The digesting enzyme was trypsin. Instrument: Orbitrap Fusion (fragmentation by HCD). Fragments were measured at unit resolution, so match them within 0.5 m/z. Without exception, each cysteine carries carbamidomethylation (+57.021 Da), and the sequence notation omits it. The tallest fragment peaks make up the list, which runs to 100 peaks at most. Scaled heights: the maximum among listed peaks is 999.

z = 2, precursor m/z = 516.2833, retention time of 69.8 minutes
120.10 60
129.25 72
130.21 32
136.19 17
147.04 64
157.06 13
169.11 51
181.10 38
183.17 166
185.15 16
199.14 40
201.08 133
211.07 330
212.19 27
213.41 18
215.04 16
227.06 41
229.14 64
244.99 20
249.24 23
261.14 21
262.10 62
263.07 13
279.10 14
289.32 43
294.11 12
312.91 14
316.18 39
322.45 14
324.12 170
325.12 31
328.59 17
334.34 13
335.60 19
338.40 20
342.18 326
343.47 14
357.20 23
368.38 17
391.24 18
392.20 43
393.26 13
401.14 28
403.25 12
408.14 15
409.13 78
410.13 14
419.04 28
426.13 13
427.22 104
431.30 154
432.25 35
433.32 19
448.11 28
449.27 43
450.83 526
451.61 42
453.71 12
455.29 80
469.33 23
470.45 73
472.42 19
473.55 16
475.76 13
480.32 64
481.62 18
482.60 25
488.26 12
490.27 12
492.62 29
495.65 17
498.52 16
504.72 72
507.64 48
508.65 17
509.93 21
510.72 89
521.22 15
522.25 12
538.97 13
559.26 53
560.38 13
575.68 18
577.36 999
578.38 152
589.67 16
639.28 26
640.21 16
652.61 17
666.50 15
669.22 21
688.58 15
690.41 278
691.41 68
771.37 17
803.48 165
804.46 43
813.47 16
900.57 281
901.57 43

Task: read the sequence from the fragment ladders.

Precursor m/z = 516.2833, charge = 2+, neutral mass = 1030.552 Da.

From a start of water plus a proton (19.018), the y ions read from the C-terminal end:
y1 147.04: +128.02 = K/Q
y2 262.10: +115.06 = D
y3 409.13: +147.03 = F
y4 480.32: +71.19 = A
y5 577.36: +97.04 = P
y6 690.41: +113.05 = L/I
y7 803.48: +113.07 = L/I
y8 900.57: +97.09 = P
How far from the last y ion to MH+? 130.99 = M

The b series goes from the N-terminus, and its starting value is a proton (1.007):
b2 229.14: +228.13 = a gap that may be D + L/I, or E + V, or M + P, or N + N (this step gives no order)
b3 342.18: +113.04 = L/I
b4 455.29: +113.11 = L/I

Sequence matched: MPLIPAFDK (theoretical mass 1030.552 Da). The mass differences alone cannot distinguish L from I or K from Q.

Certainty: 0.99
Matched peaks: 120.10 = F immonium, 147.04 = y1, 201.08 = a2, 211.07 = b2-H2O, 229.14 = b2, 262.10 = y2, 324.12 = b3-H2O, 342.18 = b3, 392.20 = y3-NH3, 393.26 = y3-NH3 isotope, 409.13 = y3, 410.13 = y3 isotope, 427.22 = a4, 450.83 = y8++, 455.29 = b4, 480.32 = y4, 559.26 = y5-H2O, 560.38 = y5-H2O isotope, 577.36 = y5, 578.38 = y5 isotope, 690.41 = y6, 691.41 = y6 isotope, 803.48 = y7, 804.46 = y7 isotope, 900.57 = y8, 901.57 = y8 isotope